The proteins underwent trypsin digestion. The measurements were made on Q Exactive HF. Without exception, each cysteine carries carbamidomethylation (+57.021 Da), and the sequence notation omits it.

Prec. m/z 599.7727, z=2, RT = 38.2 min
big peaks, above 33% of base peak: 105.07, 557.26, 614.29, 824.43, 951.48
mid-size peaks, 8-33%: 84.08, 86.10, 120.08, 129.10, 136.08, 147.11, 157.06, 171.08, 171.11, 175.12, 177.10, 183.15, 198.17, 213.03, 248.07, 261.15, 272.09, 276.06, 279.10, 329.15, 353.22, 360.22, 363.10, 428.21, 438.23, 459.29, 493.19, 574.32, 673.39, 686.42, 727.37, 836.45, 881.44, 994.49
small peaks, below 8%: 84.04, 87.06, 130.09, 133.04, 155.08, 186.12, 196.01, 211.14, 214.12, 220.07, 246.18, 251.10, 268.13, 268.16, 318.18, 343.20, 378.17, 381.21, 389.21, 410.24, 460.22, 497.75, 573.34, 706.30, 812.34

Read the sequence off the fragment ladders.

The uncharged mass of the precursor at m/z 599.7727 (2+) is 1197.531 Da.

Reading from the C-terminal end, the y series starts at water plus a proton (19.018):
y1 147.11: +128.09 = K
y2 246.18: +99.07 = V
y3 360.22: +114.04 = N
y4 459.29: +99.07 = V
y5 574.32: +115.03 = D
y6 673.39: +99.07 = V
y7 836.45: +163.06 = Y
y8 951.48: +115.03 = D
End of the y ladder to MH+: 247.06 = a gap (could be C(+57.02) + S, in either order)

The b-ion series, read from the N-terminus, with a start of 1.007 (one proton):
b2 248.07: +247.06 = a gap (could be C(+57.02) + S, in either order)
b3 363.10: +115.03 = D

So far the sequence reads <247.06>DYVDVNVK, with masses in place of the unread parts.

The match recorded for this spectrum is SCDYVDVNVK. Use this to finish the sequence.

Gap 247.06 -> SC(cam) (247.063)
Total: 1197.534 Da calculated, 1197.531 Da from the precursor.

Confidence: confident
Matched peaks:
84.08	imm K-17
87.06	imm N
129.10	y1-18
130.09	y1-17
133.04	imm C(cam)
136.08	imm Y
147.11	y1
220.07	a2
246.18	y2
248.07	b2
329.15	DVN internal
343.20	y3-17
360.22	y3
363.10	b3
378.17	DYV internal
428.21	VDVN internal
459.29	y4
493.19	DYVD internal
574.32	y5
673.39	y6
836.45	y7
951.48	y8